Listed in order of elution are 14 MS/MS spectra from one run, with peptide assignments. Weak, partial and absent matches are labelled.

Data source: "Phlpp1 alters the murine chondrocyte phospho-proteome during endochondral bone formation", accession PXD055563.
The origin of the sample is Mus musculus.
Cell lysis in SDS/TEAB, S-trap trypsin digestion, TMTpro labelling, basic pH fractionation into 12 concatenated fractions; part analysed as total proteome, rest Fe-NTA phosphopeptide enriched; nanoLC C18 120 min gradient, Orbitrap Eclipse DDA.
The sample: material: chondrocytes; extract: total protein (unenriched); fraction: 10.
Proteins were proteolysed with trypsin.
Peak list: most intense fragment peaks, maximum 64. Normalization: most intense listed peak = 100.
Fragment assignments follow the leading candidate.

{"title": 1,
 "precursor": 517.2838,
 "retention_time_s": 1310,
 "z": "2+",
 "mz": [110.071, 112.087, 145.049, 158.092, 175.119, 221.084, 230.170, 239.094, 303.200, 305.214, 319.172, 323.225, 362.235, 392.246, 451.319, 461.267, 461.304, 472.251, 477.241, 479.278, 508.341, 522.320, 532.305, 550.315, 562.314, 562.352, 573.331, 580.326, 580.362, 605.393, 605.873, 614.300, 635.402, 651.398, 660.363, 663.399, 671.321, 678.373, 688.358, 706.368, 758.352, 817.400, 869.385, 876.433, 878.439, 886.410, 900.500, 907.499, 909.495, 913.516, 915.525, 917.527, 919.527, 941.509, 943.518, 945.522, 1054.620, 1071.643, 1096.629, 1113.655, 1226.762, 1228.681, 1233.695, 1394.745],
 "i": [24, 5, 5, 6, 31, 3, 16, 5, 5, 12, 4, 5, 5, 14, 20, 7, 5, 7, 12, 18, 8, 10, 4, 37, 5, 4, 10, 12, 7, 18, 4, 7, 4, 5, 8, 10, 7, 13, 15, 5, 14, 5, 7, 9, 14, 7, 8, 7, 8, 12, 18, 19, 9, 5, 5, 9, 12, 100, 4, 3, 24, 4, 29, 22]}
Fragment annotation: 305.214 (intact tag), 451.319 (y1), 508.341 (y2), 605.393 (y3)
Candidate: GANGEPGK[TMTpro]
Assignment confidence: about even
Not ruled out: none

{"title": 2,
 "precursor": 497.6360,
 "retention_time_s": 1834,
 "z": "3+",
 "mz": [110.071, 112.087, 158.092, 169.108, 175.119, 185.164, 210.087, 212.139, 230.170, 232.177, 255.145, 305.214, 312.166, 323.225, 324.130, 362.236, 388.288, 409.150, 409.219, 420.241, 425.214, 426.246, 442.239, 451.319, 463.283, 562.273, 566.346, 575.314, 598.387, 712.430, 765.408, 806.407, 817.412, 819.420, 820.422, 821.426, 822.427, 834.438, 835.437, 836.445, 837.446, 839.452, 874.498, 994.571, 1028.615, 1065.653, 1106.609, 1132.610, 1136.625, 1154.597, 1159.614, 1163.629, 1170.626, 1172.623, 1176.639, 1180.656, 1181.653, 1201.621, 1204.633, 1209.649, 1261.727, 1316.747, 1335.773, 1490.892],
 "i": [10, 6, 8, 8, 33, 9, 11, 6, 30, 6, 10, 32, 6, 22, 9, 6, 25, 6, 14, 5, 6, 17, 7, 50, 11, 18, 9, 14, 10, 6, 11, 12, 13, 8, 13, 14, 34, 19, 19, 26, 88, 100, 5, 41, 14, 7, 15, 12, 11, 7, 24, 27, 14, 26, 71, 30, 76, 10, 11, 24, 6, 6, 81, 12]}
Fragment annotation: 112.087 (imm. R-NH3), 158.092 (y1-NH3), 175.119 (y1), 255.145 (y2-NH3), 305.214 (intact tag), 312.166 (y3-NH3), 362.236 (b1), 409.219 (y4-NH3), 426.246 (y4), 463.283 (b2), 1028.615 (y7), 1065.653 (b5), 1490.892 (precursor)
Candidate: [TMTpro]-GTP[Oxidation]GK[TMTpro]PGPR
Assignment confidence: less likely
Not ruled out: none

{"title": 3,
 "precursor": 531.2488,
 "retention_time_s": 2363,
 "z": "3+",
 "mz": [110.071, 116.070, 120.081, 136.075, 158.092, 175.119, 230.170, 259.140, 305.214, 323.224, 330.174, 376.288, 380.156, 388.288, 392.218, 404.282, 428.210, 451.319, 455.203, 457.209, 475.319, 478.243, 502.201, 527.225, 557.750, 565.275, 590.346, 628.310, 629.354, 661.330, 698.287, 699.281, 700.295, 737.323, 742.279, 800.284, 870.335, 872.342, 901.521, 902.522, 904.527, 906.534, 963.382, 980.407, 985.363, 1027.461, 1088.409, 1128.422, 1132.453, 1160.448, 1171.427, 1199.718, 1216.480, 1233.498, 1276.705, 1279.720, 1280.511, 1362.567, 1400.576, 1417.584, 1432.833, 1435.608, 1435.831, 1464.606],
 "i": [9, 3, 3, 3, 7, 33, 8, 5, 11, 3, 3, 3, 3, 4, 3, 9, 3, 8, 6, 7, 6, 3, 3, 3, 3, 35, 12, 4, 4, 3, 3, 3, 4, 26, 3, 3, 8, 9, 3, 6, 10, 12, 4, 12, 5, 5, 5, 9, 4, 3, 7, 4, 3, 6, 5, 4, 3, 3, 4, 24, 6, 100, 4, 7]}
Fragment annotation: 158.092 (y1-NH3), 175.119 (y1), 259.140 (y2-NH3), 305.214 (intact tag), 330.174 (y3-NH3), 376.288 (a1), 404.282 (b1), 475.319 (b2), 478.243 (y4), 565.275 (y5), 737.323 (y7), 963.382 (y9-NH3), 980.407 (y9), 1027.461 (b7), 1171.427 (y11-NH3)
Candidate: [TMTpro]-VADQDGDSMATR plus a sodium ion in place of a proton (+21.982 Da), site not determined
Assignment confidence: highly likely
Not ruled out: none
Species: Mus musculus

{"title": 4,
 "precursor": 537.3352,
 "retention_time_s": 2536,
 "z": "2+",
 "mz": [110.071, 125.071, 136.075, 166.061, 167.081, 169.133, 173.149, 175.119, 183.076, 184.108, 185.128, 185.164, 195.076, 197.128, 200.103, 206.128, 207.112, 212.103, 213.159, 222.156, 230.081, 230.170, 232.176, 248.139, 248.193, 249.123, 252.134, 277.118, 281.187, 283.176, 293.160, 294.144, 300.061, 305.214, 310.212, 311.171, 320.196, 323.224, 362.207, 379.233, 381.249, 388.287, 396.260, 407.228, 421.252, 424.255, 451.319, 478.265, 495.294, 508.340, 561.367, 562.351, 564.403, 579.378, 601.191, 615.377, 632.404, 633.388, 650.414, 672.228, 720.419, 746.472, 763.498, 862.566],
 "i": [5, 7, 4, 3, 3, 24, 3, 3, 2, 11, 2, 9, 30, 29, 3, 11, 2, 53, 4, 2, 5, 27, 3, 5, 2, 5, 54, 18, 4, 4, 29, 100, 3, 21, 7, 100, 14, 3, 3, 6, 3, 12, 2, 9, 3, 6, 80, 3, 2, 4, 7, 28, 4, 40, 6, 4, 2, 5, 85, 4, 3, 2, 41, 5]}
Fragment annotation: 169.133 (internal-PV-CO), 184.108 (a2), 185.128 (internal-IA), 185.164 (internal-VI-CO), 195.076 (b2-NH3), 197.128 (internal-PV), 200.103 (internal-AQ), 212.103 (b2), 213.159 (internal-VI), 283.176 (a3), 293.160 (b3-H2O), 294.144 (b3-NH3), 305.214 (intact tag), 310.212 (internal-PVI), 311.171 (b3), 381.249 (internal-PVIA), 396.260 (a4), 407.228 (b4-NH3), 424.255 (b4), 451.319 (y1), 478.265 (b5-NH3), 495.294 (b5), 561.367 (y2-H2O), 562.351 (y2-NH3), 579.378 (y2), 632.404 (y3-H2O), 633.388 (y3-NH3), 650.414 (y3), 746.472 (y4-NH3), 763.498 (y4), 862.566 (y5)
Candidate: NPVIAQK[TMTpro]
Assignment confidence: almost certain
Not ruled out: none
Elemental formula: C42[13C]7H85N11[15N]2O13 | Precursor mass error: -0.6 ppm | Backbone bonds with an ion: 5 of 6 | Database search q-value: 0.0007 | Species: Mus musculus | Residues the ladder does not order: N1-P2

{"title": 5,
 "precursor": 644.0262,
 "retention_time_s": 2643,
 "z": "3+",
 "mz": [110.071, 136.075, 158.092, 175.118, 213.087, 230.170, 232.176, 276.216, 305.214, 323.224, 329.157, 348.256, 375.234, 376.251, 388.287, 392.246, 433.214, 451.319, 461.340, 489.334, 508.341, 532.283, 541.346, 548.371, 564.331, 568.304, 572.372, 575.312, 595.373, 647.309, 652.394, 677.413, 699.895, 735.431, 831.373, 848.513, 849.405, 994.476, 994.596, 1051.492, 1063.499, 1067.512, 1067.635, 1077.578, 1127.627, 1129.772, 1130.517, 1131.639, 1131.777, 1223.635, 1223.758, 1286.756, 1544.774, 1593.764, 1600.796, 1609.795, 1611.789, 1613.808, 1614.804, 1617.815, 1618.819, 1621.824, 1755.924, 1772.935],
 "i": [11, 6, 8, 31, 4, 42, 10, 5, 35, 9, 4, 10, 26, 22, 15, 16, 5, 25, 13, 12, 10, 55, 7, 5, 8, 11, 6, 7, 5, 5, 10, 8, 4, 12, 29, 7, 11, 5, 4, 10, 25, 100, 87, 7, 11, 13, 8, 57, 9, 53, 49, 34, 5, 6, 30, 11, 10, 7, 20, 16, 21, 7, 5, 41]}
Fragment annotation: 158.092 (y1-NH3), 175.118 (y1), 305.214 (intact tag), 329.157 (y3-NH3), 392.246 (b1), 433.214 (y4), 532.283 (y5), 541.346 (b5++), 647.309 (y6), 699.895 (b7++), 831.373 (y7-H2O)
Candidate: [TMTpro]-SVGTK[TMTpro]W[Oxidation]DVSGNR
Assignment confidence: about even
Not ruled out: none

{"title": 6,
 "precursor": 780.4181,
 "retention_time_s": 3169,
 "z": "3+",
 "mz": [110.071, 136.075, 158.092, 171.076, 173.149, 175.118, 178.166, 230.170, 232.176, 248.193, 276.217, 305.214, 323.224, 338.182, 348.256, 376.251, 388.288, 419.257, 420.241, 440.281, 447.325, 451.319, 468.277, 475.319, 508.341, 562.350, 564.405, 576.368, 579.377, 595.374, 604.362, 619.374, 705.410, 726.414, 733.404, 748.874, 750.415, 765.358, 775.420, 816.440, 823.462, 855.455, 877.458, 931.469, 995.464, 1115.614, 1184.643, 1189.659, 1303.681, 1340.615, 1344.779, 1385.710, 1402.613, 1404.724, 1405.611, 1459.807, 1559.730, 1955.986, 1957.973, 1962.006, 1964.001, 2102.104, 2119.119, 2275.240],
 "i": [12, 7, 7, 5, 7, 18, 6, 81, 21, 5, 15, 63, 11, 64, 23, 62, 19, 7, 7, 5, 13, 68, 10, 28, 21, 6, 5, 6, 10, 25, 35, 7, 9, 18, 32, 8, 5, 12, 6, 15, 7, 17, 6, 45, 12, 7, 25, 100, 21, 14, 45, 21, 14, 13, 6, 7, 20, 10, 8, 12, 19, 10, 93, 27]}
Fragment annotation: 305.214 (intact tag), 348.256 (a1), 376.251 (b1), 447.325 (a2), 451.319 (y1), 475.319 (b2), 508.341 (y2), 576.368 (a3), 595.374 (y3), 604.362 (b3), 619.374 (internal-GK[TMTpro]E), 705.410 (a4), 726.414 (y4), 733.404 (b4), 750.415 (internal-GK[TMTpro]EM), 816.440 (b5-CH4SO), 855.455 (y5), 931.469 (b6-CH4SO), 995.464 (b6), 1344.779 (y7), 1459.807 (y8), 1964.001 (y12)
Candidate: [TMTpro]-AVEEM[Oxidation]N[Deamidated]GK[TMTpro]EMSGK[TMTpro]
Assignment confidence: almost certain
Not ruled out: none
Elemental formula: C80[13C]21H170N18[15N]6O33S2 | Precursor mass error: -0.2 ppm | Backbone bonds with an ion: 11 of 12 | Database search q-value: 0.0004 | Species: Mus musculus | Residues the ladder does not order: G7-K8

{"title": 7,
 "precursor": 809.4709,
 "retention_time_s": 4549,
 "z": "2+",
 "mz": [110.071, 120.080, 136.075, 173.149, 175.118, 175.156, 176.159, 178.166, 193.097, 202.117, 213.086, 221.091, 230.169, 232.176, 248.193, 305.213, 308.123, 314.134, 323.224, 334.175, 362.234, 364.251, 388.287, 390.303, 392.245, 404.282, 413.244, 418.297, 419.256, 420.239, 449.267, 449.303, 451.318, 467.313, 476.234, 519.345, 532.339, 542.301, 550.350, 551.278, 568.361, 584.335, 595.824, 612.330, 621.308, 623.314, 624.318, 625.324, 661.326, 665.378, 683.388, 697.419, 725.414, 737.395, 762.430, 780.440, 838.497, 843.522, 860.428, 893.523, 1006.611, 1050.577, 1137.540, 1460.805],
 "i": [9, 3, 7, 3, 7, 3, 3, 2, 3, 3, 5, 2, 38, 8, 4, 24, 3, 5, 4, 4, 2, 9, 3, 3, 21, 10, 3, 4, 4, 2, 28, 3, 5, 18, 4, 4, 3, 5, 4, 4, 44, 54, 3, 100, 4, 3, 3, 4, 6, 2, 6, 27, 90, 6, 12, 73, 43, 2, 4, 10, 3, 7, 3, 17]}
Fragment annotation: no assignments
Candidate: no confident match

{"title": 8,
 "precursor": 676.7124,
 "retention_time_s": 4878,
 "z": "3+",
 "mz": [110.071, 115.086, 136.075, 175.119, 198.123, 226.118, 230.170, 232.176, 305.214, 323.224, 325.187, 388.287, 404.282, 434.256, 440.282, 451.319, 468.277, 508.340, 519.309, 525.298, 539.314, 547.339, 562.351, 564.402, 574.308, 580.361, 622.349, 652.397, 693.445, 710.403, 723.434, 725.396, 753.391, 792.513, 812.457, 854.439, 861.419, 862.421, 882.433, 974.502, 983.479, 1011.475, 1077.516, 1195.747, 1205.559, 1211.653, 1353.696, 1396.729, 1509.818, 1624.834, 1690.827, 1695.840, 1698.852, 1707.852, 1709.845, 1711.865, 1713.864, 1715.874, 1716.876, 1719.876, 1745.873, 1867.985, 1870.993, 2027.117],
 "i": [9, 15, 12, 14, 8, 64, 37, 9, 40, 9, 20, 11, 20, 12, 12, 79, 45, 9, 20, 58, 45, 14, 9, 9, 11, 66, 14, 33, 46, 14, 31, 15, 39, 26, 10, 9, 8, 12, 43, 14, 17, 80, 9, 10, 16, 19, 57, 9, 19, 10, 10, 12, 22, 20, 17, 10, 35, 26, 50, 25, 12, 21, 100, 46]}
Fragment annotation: 305.214 (intact tag), 404.282 (b1), 451.319 (y1), 508.340 (y2), 519.309 (b2), 1211.653 (y8), 1396.729 (y10), 1509.818 (y11), 1624.834 (y12)
Candidate: [TMTpro]-VDINAPEVEVQGK[TMTpro] with a sodium ion in place of a proton (+21.982 Da); the site is not settled
Assignment confidence: less likely
Not ruled out: [TMTpro]-SFLALDWDPDLK[TMTpro], less likely

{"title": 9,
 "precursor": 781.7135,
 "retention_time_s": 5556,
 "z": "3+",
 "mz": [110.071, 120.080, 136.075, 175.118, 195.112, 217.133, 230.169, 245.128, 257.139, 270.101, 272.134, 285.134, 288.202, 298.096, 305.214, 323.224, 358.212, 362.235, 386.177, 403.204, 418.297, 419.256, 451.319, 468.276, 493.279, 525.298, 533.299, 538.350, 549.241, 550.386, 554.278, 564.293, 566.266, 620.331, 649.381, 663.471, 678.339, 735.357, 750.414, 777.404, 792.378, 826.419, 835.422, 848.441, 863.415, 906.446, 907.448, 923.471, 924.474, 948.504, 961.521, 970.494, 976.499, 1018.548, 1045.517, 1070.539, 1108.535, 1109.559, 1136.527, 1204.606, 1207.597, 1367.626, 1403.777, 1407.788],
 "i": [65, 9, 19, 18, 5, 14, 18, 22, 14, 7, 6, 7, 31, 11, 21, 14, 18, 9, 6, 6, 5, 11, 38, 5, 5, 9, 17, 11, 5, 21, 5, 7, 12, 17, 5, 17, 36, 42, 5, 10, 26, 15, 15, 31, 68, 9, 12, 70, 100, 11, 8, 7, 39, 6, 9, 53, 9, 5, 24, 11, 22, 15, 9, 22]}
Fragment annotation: 110.071 (imm. H), 120.080 (imm. F), 136.075 (imm. Y), 175.118 (y1), 217.133 (internal-FP-CO), 245.128 (internal-FP), 257.139 (internal-HF-CO), 270.101 (internal-C[Carbamidomethyl]H-CO), 272.134 (y2-NH3), 285.134 (internal-HF), 298.096 (internal-C[Carbamidomethyl]H), 305.214 (intact tag), 358.212 (internal-PFL), 362.235 (b1), 386.177 (y3-NH3), 403.204 (y3), 419.256 (b2), 533.299 (b3), 549.241 (y4-NH3), 566.266 (y4), 620.331 (b4), 735.357 (b5), 792.378 (b6), 826.419 (y6), 835.422 (a7), 863.415 (b7), 906.446 (y7-NH3), 923.471 (y7), 948.504 (a8), 976.499 (b8), 1070.539 (y8), 1108.535 (a9), 1136.527 (b9), 1207.597 (y9), 1367.626 (y10)
Candidate: [TMTpro]-GGNSN[Deamidated]GALC[Carbamidomethyl]HFPFLYNNR
Assignment confidence: almost certain
Not ruled out: none
Elemental formula: C97[13C]7H152N28[15N]2O30S | Precursor mass error: -0.0 ppm | Backbone bonds with an ion: 15 of 17 | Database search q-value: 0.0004 | Species: Mus musculus | Residues the ladder does not order: F13-L14

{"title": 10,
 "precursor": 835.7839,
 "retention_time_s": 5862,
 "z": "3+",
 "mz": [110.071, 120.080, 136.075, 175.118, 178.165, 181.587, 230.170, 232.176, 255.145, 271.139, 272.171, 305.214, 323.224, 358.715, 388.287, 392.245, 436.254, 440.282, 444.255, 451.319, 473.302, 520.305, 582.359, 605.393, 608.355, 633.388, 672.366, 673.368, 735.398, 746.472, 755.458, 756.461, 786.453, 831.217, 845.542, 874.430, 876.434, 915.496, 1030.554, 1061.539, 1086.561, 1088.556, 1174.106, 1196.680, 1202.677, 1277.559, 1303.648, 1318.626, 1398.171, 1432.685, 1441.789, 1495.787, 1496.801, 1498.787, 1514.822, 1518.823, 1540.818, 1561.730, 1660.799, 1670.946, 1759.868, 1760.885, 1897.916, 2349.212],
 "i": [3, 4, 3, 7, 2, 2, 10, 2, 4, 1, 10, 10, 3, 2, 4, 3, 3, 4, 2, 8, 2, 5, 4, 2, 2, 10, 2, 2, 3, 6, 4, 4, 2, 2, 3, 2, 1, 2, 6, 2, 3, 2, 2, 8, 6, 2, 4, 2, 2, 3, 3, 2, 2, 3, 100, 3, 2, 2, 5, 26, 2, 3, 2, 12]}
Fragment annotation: 305.214 (intact tag), 392.245 (b1), 451.319 (y1), 520.305 (b2), 582.359 (y2), 605.393 (a3), 633.388 (b3), 746.472 (b4), 845.542 (b5), 915.496 (y5-H2O), 1030.554 (y6), 1303.648 (y9), 1432.685 (y10), 1561.730 (y11), 1660.799 (y12), 1759.868 (y13), 1760.885 (y13 isotope)
Candidate: [TMTpro]-SQLIVVEEGSEPSELMK[TMTpro] plus a sodium ion in place of a proton (+21.982 Da), site not determined
Assignment confidence: highly likely
Not ruled out: none
Species: Mus musculus

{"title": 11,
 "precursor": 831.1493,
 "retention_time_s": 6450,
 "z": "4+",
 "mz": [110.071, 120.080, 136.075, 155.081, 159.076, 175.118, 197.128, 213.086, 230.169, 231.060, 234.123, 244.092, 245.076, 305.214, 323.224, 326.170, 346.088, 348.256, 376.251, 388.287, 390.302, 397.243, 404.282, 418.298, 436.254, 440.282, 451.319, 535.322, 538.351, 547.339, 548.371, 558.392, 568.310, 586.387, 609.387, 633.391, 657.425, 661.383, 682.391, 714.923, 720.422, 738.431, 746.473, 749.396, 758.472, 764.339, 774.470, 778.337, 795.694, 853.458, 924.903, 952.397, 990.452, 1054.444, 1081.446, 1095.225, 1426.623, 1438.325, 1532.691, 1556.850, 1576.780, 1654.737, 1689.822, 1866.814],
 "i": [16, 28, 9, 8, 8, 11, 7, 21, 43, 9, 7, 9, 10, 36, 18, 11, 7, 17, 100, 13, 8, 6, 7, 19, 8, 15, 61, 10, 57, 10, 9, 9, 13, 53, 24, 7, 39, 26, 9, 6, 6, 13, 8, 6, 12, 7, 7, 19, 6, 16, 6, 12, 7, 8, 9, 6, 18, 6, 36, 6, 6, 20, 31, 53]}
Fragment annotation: 120.080 (imm. F), 159.076 (internal-TG), 197.128 (internal-VP), 213.086 (internal-PD), 231.060 (internal-DD), 244.092 (internal-EN), 245.076 (internal-DE), 305.214 (intact tag), 326.170 (internal-EVP), 346.088 (internal-DDD), 348.256 (a1), 376.251 (b1), 451.319 (y1), 538.351 (y2), 558.392 (a3), 586.387 (b3), 609.387 (y3), 657.425 (b4), 720.422 (y4-H2O), 738.431 (y4), 758.472 (b5), 853.458 (y5), 1426.623 (b11), 1654.737 (b13), 1866.814 (b15)
Candidate: [TMTpro]-APLATGEDDDDEVPDLVENFDEASK[TMTpro], carrying a sodium ion in place of a proton (+21.982 Da) at an undetermined site
Assignment confidence: highly likely
Not ruled out: none
Species: Mus musculus

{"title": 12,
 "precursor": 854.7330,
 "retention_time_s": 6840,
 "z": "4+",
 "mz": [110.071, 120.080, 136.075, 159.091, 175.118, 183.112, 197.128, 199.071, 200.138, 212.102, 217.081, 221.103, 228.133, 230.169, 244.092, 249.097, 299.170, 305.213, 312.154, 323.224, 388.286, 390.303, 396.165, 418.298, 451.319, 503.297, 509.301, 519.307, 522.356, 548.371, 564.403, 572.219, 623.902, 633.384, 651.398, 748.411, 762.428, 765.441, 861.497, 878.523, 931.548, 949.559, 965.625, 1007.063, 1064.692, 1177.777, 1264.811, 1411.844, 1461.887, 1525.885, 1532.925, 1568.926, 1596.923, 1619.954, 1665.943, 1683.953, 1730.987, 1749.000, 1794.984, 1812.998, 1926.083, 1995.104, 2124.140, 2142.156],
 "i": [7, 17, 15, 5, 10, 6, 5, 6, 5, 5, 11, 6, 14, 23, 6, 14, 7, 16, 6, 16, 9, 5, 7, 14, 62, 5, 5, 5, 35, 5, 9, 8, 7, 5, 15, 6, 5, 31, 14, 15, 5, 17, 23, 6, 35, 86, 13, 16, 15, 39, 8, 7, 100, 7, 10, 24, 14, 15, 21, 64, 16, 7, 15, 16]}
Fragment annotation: 305.213 (intact tag), 451.319 (y1), 748.411 (y5-NH3), 765.441 (y5), 861.497 (y6-NH3), 878.523 (y6), 931.548 (b10++), 1619.954 (b8), 1730.987 (b9-H2O), 1749.000 (b9)
Candidate: [TMTpro]-RENK[TMTpro]NLQQEISDLTEQIAEGGK[TMTpro] via the M+3 peak
Assignment confidence: more likely than not
Not ruled out: none

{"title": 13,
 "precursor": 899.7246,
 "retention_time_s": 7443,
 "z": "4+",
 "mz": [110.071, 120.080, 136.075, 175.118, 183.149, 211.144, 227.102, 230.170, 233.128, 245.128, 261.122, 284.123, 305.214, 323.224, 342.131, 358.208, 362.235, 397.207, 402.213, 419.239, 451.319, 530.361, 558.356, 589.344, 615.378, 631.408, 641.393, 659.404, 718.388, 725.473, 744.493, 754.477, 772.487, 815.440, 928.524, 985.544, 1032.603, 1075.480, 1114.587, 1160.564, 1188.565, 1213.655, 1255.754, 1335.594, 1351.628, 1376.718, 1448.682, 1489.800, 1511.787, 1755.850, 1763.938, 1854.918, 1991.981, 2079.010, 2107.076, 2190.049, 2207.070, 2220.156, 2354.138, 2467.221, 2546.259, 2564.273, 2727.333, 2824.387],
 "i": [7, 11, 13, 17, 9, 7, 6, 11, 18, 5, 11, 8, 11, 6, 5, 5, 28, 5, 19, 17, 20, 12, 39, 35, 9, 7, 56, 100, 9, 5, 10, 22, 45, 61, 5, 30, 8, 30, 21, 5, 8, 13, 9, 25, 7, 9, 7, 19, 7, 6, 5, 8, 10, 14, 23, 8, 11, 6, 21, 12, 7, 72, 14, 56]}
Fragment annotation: 110.071 (imm. H), 120.080 (imm. F), 136.075 (imm. Y), 175.118 (y1), 183.149 (internal-IP-CO), 211.144 (internal-IP), 227.102 (internal-PE), 233.128 (internal-PY-CO), 245.128 (internal-PF), 261.122 (internal-PY), 284.123 (internal-PEG), 305.214 (intact tag), 362.235 (b1), 397.207 (internal-EGLP), 402.213 (y3-NH3), 419.239 (y3), 530.361 (a3), 558.356 (b3), 589.344 (y5), 631.408 (a4), 641.393 (b4-H2O), 659.404 (b4), 718.388 (y6), 744.493 (a5), 754.477 (b5-H2O), 772.487 (b5), 815.440 (y7), 928.524 (y8), 985.544 (y9), 1032.603 (b7), 1114.587 (y10), 1213.655 (y11), 1376.718 (y12), 1489.800 (y13), 1755.850 (y15), 1854.918 (y16), 1991.981 (y17), 2079.010 (y18), 2107.076 (b16), 2190.049 (y19-NH3), 2207.070 (y19), 2220.156 (b17), 2354.138 (y20), 2467.221 (y21), 2546.259 (y22-H2O), 2564.273 (y22), 2727.333 (y23), 2824.387 (y24)
Candidate: [TMTpro]-GPVTIPYPLFQSHVEDLYVEGLPEGIPFR, carrying a sodium ion in place of a proton (+21.982 Da) at an undetermined site
Assignment confidence: highly likely
Not ruled out: none
Species: Mus musculus

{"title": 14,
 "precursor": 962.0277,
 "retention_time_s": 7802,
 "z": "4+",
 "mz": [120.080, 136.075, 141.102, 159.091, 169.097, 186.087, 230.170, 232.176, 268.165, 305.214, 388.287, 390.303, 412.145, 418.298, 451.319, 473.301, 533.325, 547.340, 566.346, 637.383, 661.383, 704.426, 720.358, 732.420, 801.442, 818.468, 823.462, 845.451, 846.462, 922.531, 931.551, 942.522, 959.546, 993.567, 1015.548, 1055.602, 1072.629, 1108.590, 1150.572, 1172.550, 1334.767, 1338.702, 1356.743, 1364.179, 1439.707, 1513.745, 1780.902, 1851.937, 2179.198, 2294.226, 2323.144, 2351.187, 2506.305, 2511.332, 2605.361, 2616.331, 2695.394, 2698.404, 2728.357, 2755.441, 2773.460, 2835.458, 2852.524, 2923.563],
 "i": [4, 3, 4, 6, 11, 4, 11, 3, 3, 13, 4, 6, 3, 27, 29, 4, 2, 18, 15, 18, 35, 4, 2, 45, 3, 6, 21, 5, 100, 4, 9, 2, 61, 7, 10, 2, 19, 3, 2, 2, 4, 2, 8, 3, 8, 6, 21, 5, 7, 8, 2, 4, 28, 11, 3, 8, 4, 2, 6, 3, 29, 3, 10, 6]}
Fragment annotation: no assignments
Candidate: unidentified